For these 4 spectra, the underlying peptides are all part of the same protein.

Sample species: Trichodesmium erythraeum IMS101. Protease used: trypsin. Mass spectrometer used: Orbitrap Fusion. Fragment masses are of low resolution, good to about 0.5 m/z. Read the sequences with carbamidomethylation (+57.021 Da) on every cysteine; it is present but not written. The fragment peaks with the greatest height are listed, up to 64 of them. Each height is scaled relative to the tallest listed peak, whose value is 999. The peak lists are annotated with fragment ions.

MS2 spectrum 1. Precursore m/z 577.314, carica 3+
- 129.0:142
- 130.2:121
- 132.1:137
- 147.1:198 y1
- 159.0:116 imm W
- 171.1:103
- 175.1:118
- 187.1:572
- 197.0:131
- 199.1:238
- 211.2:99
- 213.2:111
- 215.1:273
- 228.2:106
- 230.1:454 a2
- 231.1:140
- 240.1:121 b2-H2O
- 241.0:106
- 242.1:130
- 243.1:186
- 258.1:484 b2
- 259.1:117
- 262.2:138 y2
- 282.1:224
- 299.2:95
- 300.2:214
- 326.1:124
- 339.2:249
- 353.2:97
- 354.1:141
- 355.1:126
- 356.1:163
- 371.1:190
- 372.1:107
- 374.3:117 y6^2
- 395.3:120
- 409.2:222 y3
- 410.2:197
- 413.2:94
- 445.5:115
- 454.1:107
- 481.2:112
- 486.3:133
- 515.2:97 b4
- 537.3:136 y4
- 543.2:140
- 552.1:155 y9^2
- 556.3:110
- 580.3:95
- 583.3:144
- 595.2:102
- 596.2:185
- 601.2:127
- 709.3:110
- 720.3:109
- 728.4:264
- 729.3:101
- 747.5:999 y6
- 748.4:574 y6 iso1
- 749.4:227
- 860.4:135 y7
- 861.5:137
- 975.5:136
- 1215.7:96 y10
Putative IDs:
1) AWQEIQNIPLKFDK [99%]

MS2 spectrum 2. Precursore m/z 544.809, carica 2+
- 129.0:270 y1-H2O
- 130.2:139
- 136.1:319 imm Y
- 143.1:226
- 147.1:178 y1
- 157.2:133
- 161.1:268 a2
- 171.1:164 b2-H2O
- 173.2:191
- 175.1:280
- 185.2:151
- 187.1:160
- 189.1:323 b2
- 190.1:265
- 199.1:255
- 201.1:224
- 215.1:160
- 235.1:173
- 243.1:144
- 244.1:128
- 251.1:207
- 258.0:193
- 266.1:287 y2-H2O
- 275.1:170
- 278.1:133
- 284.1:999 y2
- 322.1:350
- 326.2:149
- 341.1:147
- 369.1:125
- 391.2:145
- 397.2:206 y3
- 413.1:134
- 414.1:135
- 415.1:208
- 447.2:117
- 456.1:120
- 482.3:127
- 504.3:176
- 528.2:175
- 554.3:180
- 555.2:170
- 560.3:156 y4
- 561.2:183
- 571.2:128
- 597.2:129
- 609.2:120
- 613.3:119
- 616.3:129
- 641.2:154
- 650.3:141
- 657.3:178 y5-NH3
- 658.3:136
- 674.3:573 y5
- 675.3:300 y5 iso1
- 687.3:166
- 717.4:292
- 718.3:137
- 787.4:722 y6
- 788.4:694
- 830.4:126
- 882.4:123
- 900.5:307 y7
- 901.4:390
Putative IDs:
1) TSLLNYLHK [99%]

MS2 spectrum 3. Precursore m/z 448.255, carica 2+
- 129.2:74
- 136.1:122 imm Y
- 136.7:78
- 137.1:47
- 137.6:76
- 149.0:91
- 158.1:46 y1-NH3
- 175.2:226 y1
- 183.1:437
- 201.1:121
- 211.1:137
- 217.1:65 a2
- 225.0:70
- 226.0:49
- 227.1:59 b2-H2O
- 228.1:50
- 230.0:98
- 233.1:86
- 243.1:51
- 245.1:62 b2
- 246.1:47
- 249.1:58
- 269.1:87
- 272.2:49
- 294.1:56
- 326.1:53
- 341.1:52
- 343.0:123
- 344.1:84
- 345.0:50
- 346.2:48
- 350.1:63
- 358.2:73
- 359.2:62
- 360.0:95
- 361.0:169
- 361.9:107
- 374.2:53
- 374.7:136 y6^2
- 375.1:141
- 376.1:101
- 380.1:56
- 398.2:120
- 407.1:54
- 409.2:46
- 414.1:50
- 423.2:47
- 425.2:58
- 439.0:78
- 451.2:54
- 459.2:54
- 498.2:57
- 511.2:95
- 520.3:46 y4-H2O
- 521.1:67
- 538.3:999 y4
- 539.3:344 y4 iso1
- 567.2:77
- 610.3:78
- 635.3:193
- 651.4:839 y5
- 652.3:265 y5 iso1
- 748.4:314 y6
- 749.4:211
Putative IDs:
1) FPLYSLR [99%]

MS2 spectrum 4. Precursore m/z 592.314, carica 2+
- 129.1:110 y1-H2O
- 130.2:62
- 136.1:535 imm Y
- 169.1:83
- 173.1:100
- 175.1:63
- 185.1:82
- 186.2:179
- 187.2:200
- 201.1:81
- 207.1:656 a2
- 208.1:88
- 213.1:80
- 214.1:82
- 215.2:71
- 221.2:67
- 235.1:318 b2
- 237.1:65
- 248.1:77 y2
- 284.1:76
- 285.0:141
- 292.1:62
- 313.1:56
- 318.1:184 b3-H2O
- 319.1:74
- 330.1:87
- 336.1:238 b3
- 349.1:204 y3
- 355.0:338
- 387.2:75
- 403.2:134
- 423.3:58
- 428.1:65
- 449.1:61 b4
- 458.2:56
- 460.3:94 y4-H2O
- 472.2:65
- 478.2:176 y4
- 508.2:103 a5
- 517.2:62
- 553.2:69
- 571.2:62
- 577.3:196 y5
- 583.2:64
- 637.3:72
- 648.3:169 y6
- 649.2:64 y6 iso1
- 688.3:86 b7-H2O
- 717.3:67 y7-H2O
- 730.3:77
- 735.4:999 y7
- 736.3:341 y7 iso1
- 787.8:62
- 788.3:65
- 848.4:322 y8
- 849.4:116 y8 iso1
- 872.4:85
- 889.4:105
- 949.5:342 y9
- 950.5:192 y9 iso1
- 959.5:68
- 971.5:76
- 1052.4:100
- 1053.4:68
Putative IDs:
1) AYTLSAVETTK [99%]

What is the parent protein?
Uncharacterized protein (Tery_3158, Q10ZN8).

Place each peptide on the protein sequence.
TSLLNYLHK (90-98), FPLYSLR (115-121), AWQEIQNIPLKFDK (325-338), AYTLSAVETTK (391-401).

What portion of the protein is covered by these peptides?
The covered part amounts to 41 of 600 residues (7%).